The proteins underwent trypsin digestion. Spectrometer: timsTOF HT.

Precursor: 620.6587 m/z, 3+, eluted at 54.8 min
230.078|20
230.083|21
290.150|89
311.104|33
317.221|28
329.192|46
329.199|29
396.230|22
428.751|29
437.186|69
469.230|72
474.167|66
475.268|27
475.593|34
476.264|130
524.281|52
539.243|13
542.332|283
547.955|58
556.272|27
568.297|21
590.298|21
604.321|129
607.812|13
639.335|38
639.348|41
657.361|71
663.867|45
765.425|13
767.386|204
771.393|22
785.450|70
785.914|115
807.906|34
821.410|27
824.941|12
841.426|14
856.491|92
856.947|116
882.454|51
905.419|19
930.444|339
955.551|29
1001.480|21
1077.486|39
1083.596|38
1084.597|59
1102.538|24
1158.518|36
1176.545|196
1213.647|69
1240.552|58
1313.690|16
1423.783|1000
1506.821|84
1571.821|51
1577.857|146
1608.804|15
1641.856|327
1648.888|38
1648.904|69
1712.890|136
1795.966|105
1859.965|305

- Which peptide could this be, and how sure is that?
  FAAM[Oxidation]PIEEVAKDPQAVK (confident)

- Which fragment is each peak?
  {"y13": 1423.783, "y15": 1641.856, "p": 1859.965, "y5": 542.332, "y15-CH4SO": 1577.857, "y16": 1712.890, "y16++": 856.947, "y14++": 785.914, "y8": 856.491, "b3": 290.150, "y14-CH4SO": 1506.821, "internal PIEE": 469.230, "y6": 657.361, "y7": 785.450, "b4": 437.186, "y11": 1213.647, "y10": 1084.597, "y15+++": 547.955, "y14+++": 524.281, "y12++": 663.867, "y6-H2O": 639.348, "y16-CH4SO": 1648.888, "internal PIEEVA": 639.335, "b15++": 807.906, "y9": 955.551, "y8++": 428.751, "y3": 317.221, "internal PIEEV": 568.297, "b8": 905.419}